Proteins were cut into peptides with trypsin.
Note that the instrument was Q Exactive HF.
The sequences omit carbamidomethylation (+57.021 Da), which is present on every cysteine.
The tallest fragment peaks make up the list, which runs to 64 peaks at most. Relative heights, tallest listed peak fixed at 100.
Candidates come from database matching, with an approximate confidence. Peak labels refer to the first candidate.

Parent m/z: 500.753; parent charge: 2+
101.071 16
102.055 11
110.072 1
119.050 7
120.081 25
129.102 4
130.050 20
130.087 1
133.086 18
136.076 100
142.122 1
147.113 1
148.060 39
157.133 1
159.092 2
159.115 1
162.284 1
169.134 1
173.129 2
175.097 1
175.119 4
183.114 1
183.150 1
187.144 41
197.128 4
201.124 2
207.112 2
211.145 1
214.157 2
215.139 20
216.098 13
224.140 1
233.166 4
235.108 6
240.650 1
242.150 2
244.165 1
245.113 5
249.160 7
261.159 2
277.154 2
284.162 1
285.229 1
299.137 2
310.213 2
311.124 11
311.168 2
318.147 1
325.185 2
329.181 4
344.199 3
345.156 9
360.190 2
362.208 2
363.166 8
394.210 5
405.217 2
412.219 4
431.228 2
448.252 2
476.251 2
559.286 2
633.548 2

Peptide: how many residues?
A total of 8 residues.

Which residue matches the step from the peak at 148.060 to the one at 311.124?
The separation is 163.064, consistent with tyrosine (Y) at residue mass 163.063.

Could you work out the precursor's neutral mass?
999.491 Da, found by subtracting 1.00728 from the m/z and multiplying the difference by 2.

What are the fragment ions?
| m/z | ion |
|---|---|
| 148.060 | y1+ |
| 311.124 | y2+ |
| 215.139 | b2+ |
| 362.208 | b3+ |
| 130.050 | y1-H2O+ |
| 197.128 | b2-H2O+ |
| 344.199 | b3-H2O+ |
| 431.228 | b4-H2O+ |
| 559.286 | b5-H2O+ |
| 187.144 | a2+ |
| 207.112 | FS-CO internal |
| 214.157 | QL-CO internal |
| 216.098 | SQ internal |
| 233.166 | LF-CO internal |
| 235.108 | FS internal |
| 242.150 | QL internal |
| 249.160 | LY-CO internal |
| 261.159 | LF internal |
| 277.154 | LY internal |
| 329.181 | SQL internal |
| 345.156 | FSQ-H2O internal |
| 363.166 | FSQ internal |
| 405.217 | QLY internal |
| 476.251 | LFSQ internal |
| 101.071 | immonium Q |
| 102.055 | immonium E |
| 120.081 | immonium F |
| 136.076 | immonium Y |

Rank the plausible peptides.
TLFSQLYE
Confidence in the match: fairly high, 85%
Alternative assignments: -

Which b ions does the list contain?
b2 and b3.

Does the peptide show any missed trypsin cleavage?
No.

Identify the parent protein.
Dedicator of cytokinesis protein 2 (Dock2, Q8C3J5), residues 752 to 759.